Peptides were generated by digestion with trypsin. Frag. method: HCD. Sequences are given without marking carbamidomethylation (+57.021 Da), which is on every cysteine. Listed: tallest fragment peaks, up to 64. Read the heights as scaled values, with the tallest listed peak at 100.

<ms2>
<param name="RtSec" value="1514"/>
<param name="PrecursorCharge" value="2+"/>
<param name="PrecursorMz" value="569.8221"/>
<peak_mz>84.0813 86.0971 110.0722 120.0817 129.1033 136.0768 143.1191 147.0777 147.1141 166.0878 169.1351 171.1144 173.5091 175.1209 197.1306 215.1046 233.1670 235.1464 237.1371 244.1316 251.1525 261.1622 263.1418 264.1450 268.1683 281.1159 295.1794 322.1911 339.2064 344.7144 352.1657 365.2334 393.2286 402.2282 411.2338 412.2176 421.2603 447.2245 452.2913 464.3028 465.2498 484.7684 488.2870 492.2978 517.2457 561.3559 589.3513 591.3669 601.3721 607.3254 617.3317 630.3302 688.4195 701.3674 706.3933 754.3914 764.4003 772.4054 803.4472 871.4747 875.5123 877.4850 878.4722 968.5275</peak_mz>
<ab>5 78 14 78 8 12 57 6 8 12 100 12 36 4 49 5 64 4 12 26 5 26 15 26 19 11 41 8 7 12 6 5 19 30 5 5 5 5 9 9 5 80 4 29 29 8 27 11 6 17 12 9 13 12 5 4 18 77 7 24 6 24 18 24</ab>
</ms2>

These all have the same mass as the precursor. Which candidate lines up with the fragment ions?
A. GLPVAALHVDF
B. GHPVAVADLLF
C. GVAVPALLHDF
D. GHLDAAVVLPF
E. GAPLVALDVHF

A. b and y ions with a match: 11 for A, 1 for B, 2 for C, 2 for D and 5 for E.

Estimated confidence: confident
Identified fragments: [(86.0971, "L/I immonium"), (110.0722, "H immonium"), (120.0817, "F immonium"), (143.1191, "a2"), (166.0878, "y1"), (169.1351, "PV-CO internal"), (171.1144, "b2"), (197.1306, "PV internal"), (215.1046, "VD internal"), (237.1371, "HV internal"), (251.1525, "LH internal"), (268.1683, "b3"), (281.1159, "y2"), (322.1911, "ALH internal"), (339.2064, "PVAA internal"), (352.1657, "HVD internal"), (393.2286, "AALH internal"), (421.2603, "ALHV internal"), (452.2913, "PVAAL internal"), (465.2498, "LHVD internal"), (484.7684, "y9^2"), (517.2457, "y4"), (589.3513, "PVAALH internal"), (630.3302, "y5"), (701.3674, "y6"), (754.3914, "y7-H2O"), (772.4054, "y7"), (871.4747, "y8"), (968.5275, "y9")]